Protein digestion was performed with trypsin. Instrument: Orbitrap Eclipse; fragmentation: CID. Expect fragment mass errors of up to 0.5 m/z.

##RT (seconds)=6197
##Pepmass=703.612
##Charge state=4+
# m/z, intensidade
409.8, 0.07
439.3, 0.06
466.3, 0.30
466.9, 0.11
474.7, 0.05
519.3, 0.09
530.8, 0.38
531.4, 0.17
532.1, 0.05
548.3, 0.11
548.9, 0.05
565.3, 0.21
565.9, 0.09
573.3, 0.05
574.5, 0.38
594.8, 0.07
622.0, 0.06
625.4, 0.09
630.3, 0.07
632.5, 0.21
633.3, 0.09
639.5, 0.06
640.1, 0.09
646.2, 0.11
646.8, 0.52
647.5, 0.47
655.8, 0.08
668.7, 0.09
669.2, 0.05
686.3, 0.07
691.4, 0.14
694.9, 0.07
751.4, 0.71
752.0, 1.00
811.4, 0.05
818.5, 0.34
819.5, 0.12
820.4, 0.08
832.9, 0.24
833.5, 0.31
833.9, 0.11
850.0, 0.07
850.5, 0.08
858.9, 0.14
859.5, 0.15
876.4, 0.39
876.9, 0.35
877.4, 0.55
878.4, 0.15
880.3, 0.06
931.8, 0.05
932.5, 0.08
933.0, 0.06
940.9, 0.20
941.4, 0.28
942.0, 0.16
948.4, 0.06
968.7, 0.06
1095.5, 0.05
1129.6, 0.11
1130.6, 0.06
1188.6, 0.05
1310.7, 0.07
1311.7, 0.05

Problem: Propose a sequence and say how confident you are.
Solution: (+304.21)-DVIADLESYPPLVFAGEC(+57.02)DQLR 99%

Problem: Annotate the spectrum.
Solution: 439.3 -> y7++; 474.7 -> y8++; 519.3 -> b2; 530.8 -> b7++; 531.4 -> y4; 548.3 -> y9++; 574.5 -> b8++; 632.5 -> b3; 633.3 -> b3 M+1; 691.4 -> y5; 751.4 -> y13++; 818.5 -> b5; 819.5 -> b5 M+1; 832.9 -> y14++; 850.0 -> b13-H2O++; 858.9 -> b13++; 876.4 -> y15++; 877.4 -> y7; 878.4 -> y7 M+1; 941.4 -> y16++; 948.4 -> y8; 1095.5 -> y9; 1129.6 -> b8-H2O; 1130.6 -> b8-H2O M+1; 1310.7 -> b9; 1311.7 -> b9 M+1

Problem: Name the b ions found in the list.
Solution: b2, b3, b5, b7, b8, b9 and b13.